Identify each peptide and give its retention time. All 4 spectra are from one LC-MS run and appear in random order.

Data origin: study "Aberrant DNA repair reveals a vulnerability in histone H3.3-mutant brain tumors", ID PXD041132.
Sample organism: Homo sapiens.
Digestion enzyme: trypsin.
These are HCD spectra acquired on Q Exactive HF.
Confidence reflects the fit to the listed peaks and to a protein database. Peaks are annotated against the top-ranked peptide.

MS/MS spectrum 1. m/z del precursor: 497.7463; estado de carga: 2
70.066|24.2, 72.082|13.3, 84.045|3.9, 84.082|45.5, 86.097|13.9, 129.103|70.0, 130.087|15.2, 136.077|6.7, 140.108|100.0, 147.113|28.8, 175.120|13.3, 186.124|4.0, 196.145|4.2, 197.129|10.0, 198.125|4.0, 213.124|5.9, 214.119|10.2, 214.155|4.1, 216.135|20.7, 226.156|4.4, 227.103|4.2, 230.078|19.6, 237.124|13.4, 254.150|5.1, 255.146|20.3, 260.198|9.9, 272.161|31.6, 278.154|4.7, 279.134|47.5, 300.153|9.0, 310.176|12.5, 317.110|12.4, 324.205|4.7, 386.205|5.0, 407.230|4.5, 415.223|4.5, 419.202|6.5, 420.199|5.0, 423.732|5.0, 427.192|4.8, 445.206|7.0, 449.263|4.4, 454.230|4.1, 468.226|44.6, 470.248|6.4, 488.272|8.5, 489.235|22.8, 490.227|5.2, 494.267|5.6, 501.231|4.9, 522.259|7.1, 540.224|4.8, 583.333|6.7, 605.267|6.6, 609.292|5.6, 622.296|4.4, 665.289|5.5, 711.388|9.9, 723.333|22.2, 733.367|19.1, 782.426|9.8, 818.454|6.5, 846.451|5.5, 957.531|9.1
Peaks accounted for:
* 279.134 = y(2) +PY
* 407.230 = y(3) +K
* 494.267 = y(4) +S
* 609.292 = y(5) +D
* 723.333 = y(6) +N
* 454.230 = y(7) 2+ +K[Propionyl]
* 272.161 = b(2) +SK[Propionyl]
* 386.205 = b(3) +N
* 501.231 = b(4) +D
* 254.150 = b(2)-H2O
* 489.235 = precursor-NH3 2+
* 317.110 = int(NDS)
* 445.206 = int(NDSK)
* 70.066 = immonium P
* 84.082 = immonium K-NH3
* 136.077 = immonium Y
Best match: SK[Propionyl]NDSKPY (90%)
Elution time: 30.6 minutes

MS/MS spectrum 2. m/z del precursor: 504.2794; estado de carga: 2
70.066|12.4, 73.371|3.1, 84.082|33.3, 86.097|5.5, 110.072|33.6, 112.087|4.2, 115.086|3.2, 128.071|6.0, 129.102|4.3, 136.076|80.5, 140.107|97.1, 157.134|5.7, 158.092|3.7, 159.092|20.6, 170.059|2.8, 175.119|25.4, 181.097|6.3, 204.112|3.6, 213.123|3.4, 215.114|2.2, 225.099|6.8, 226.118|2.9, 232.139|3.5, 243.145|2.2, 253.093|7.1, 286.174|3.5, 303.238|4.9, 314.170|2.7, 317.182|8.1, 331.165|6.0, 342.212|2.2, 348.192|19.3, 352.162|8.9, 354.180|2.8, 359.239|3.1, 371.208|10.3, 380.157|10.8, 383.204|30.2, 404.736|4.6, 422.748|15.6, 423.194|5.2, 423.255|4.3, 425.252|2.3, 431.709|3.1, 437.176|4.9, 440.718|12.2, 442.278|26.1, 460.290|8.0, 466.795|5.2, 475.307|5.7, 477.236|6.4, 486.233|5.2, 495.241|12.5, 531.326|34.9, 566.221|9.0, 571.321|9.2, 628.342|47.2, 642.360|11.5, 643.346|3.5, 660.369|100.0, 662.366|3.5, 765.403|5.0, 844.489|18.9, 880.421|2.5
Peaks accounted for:
* 175.119 = y(1) +R
* 359.239 = y(2) +K[Propionyl]
* 460.290 = y(3) +T
* 531.326 = y(4) +A
* 660.369 = y(5) +E
* 844.489 = y(6) +K[Propionyl]
* 422.748 = y(6) 2+
* 348.192 = b(2) +YK[Propionyl]
* 477.236 = b(3) +E
* 158.092 = y(1)-NH3
* 342.212 = y(2)-NH3
* 442.278 = y(3)-H2O
* 642.360 = y(5)-H2O
* 643.346 = y(5)-NH3
* 331.165 = b(2)-NH3
* 286.174 = int(TK[Propionyl])
* 314.170 = int(K[Propionyl]E)
* 112.087 = immonium R-NH3
* 136.076 = immonium Y
Best match: YK[Propionyl]EATK[Propionyl]R (90%)
Elution time: 33.0 minutes

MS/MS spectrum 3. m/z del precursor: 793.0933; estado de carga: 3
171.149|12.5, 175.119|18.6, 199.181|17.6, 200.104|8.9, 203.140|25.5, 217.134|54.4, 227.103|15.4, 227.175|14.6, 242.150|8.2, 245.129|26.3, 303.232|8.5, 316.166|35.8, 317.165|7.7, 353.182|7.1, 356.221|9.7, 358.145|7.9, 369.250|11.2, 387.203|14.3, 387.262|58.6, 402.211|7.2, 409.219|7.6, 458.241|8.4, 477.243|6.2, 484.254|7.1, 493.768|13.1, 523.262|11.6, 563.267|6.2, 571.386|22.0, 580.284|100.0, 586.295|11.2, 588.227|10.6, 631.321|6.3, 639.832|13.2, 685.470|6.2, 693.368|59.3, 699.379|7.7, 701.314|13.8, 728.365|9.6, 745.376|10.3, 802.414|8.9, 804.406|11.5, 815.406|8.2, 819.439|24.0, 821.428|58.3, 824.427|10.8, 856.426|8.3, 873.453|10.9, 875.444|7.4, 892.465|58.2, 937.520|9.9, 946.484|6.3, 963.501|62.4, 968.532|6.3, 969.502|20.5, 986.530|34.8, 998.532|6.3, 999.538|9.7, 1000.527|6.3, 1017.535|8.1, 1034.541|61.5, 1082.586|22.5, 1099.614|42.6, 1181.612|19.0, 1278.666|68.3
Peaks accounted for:
* 175.119 = y(1) +R
* 409.219 = y(3) +SF
* 523.262 = y(4) +N
* 580.284 = y(5) +G
* 693.368 = y(6) +I
* 821.428 = y(7) +Q
* 892.465 = y(8) +A
* 963.501 = y(9) +A
* 1034.541 = y(10) +A
* 1181.612 = y(11) +F
* 1278.666 = y(12) +P
* 639.832 = y(12) 2+
* 227.175 = b(2) +LL
* 356.221 = b(3) +E
* 802.414 = b(7)
* 986.530 = b(8) +K[Propionyl]
* 493.768 = b(8) 2+
* 1099.614 = b(9) +L
* 804.406 = y(7)-NH3
* 402.211 = y(7)-H2O 2+
* 875.444 = y(8)-NH3
* 946.484 = y(9)-NH3
* 631.321 = y(12)-NH3 2+
* 728.365 = b(6)-NH3
* 968.532 = b(8)-H2O
* 969.502 = b(8)-NH3
* 1082.586 = b(9)-NH3
* 699.379 = b(12)-NH3 2+
* 199.181 = a(2)
* 200.104 = int(AQ)
* 217.134 = int(PF-CO)
* 242.150 = int(GK[Propionyl])
* 245.129 = int(PF)
* 316.166 = int(PFA)
* 387.203 = int(PFAA)
* 458.241 = int(PFAAA)
* 484.254 = int(NQGK[Propionyl])
* 586.295 = int(PFAAAQ)
Best match: LLEFNQGK[Propionyl]LPFAAAQIGNSFR (90%)
Elution time: 65.8 minutes

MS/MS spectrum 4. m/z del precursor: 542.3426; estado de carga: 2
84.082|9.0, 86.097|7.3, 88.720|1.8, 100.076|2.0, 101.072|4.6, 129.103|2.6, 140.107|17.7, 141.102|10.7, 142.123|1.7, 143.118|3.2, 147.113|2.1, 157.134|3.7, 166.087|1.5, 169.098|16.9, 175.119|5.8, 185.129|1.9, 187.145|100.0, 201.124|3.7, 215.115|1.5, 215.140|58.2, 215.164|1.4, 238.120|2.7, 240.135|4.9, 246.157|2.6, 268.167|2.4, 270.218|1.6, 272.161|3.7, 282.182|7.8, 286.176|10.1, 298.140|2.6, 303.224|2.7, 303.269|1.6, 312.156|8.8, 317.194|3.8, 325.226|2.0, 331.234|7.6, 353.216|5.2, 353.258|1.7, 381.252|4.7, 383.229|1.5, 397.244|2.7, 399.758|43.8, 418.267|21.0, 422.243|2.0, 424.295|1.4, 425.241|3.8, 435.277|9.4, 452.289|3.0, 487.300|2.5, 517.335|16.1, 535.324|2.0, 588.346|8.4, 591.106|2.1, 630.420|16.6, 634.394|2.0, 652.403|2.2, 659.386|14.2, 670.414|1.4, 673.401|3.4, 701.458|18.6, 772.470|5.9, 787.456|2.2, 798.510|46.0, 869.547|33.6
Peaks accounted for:
* 147.113 = y(1) +K
* 331.234 = y(2) +K[Propionyl]
* 418.267 = y(3) +S
* 517.335 = y(4) +V
* 630.420 = y(5) +L
* 701.458 = y(6) +A
* 798.510 = y(7) +P
* 399.758 = y(7) 2+
* 869.547 = y(8) +A
* 435.277 = y(8) 2+
* 215.140 = b(2) +TI
* 286.176 = b(3) +A
* 383.229 = b(4) +P
* 129.103 = y(1)-H2O
* 268.167 = b(3)-H2O
* 187.145 = a(2)
* 141.102 = int(AP-CO)
* 157.134 = int(IA-CO)
* 169.098 = int(AP)
* 185.129 = int(IA)
* 240.135 = int(APA)
* 272.161 = int(SK[Propionyl])
* 282.182 = int(IAP)
* 381.252 = int(PALV)
* 652.403 = int(PALVSK[Propionyl])
* 84.082 = immonium K-NH3
* 86.097 = immonium L/I
Best match: TIAPALVSK[Propionyl]K (85%)
Elution time: 47.1 minutes